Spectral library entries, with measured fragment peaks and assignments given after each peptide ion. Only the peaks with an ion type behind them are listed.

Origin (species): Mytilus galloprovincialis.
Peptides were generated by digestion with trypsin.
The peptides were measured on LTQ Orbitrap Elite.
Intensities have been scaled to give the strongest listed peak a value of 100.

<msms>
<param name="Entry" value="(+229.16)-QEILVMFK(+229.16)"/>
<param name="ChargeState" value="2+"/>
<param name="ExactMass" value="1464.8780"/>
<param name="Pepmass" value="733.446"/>
<MZ>120.08 230.17 330.23 356.22 358.23 376.28 459.28 487.27 523.34 572.36 600.35 654.38 685.45 713.44 753.45 812.51 866.54 943.54 979.61</MZ>
<abundance>6.3 100.0 24.4 3.6 35.4 26.4 22.2 91.0 23.0 13.7 54.7 29.9 10.3 57.5 14.8 29.4 12.7 5.6 2.9</abundance>
<label>"Imm-F" "intact tag" "a1" "internal EIL" "b1" "y1" "a2" "b2" "y2" "a3" "b3" "y3" "a4" "b4" "y4" "b5" "y5" "b6" "y6"</label>
</msms>
Confidence in the match: 0.99

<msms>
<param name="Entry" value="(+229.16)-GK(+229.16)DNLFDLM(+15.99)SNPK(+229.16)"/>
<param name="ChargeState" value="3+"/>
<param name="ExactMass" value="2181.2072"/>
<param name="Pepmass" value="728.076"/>
<MZ>120.08 230.17 376.28 473.33 587.37 674.40 681.39 757.44 759.47 845.53 870.53 873.52 958.60 986.60 1105.68 1133.67 1248.70</MZ>
<abundance>25.0 79.4 21.1 91.5 18.2 26.9 6.5 16.7 38.4 7.1 4.1 36.8 30.5 14.8 21.7 11.7 100.0</abundance>
<label>"Imm-F" "intact tag" "y1" "y2" "y3" "y4" "b8 2+" "y5-CH4SO" "b3" "a4" "y6-CH4SO" "b4" "a5" "b5" "a6" "b6" "b7"</label>
</msms>
Confidence in the match: 0.99

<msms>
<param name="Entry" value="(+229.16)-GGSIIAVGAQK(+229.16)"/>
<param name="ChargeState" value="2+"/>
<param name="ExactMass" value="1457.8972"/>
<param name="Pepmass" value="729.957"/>
<MZ>230.17 287.19 344.21 376.28 403.25 431.25 504.33 516.33 544.33 575.37 629.42 632.39 657.41 802.50 827.52 915.58 955.57</MZ>
<abundance>100.0 11.3 8.5 29.2 25.0 58.8 15.0 62.8 78.4 8.4 14.3 39.2 75.1 26.0 19.0 13.5 11.2</abundance>
<label>"intact tag" "b1" "b2" "y1" "a3" "b3" "y2" "a4" "b4" "y3" "a5" "y4" "b5" "y6" "b7" "y7" "b9"</label>
</msms>
Confidence in the match: 0.99

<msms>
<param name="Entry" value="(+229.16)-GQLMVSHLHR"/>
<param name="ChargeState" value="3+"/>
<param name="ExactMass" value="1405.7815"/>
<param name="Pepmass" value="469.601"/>
<MZ>104.05 110.07 158.09 175.12 197.10 223.16 225.10 230.17 251.15 281.66 287.19 294.17 295.15 306.16 312.18 320.17 324.17 338.18 387.26 408.24 415.25 425.26 475.24 500.34 528.33 545.29 562.32 631.38 632.32 649.35 659.37 748.42 758.44 827.47 845.48 879.46</MZ>
<abundance>17.1 46.1 4.7 30.2 4.3 6.0 13.9 18.1 13.2 3.6 16.3 1.9 17.8 2.0 18.5 2.1 5.5 10.0 30.5 7.8 100.0 25.1 2.2 35.7 67.2 2.5 13.9 9.5 6.0 28.9 30.9 13.5 4.7 3.2 5.5 6.2</abundance>
<label>"Imm-M" "Imm-H" "y1-NH3" "y1" "internal SH-CO" "internal HL-CO" "internal SH" "intact tag" "internal HL" "y4 2+" "b1" "y2-H2O" "y2-NH3" "internal VSH-H2O" "y2" "internal SHL-H2O" "internal VSH" "internal SHL" "a2" "y3-NH3" "b2" "y3" "internal SHLH" "a3" "b3" "y4-NH3" "y4" "a4" "y5-NH3" "y5" "b4" "y6" "b5" "b6-H2O" "b6" "y7"</label>
</msms>
Confidence in the match: 0.99